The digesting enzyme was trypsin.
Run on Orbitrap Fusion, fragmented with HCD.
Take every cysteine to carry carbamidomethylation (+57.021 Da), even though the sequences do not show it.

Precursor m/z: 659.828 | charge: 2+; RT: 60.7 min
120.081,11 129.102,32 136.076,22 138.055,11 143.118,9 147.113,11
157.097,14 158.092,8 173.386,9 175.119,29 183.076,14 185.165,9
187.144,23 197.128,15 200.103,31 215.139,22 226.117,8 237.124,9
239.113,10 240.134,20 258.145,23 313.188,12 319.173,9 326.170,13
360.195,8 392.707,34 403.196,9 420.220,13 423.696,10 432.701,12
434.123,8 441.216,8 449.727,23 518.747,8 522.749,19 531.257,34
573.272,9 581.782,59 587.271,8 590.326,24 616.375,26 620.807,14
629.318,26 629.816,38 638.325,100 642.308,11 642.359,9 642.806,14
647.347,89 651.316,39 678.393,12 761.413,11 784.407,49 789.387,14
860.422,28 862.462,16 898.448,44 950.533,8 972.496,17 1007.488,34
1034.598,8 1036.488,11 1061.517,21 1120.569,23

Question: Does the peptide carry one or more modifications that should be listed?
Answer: The answer is yes: carbamylation on the N-terminus.

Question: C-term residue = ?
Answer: R, that is, arginine.

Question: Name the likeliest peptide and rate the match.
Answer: [+43.0058]-LTYNHGGITGSR (0.90)

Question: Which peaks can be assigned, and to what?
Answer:
| m/z | ion |
|---|---|
| 129.102 | a1 |
| 136.076 | Imm-Y |
| 157.097 | b1 |
| 158.092 | y1-NH3 |
| 175.119 | y1 |
| 187.144 | IT-CO internal |
| 197.128 | IT-H2O internal |
| 215.139 | IT internal |
| 240.134 | b2-H2O |
| 258.145 | b2 |
| 319.173 | y3 |
| 392.707 | y8^2+ |
| 403.196 | b3-H2O |
| 420.220 | y4 |
| 441.216 | b8-H2O^2+ |
| 449.727 | y9^2+ |
| 522.749 | y10-NH3^2+ |
| 531.257 | y10^2+ |
| 573.272 | y11-NH3^2+ |
| 581.782 | y11^2+ |
| 590.326 | y6 |
| 647.347 | y7 |
| 651.316 | prec-NH3^2+ |
| 784.407 | y8 |
| 898.448 | y9 |
| 1061.517 | y10 |

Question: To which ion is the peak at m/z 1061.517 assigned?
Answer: m/z 1061.517: y10, the last 10 residues (YNHGGITGSR), charge 1+.

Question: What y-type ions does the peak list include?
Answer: y1, y3, y4, y6, y7, y8, y9, y10 and y11.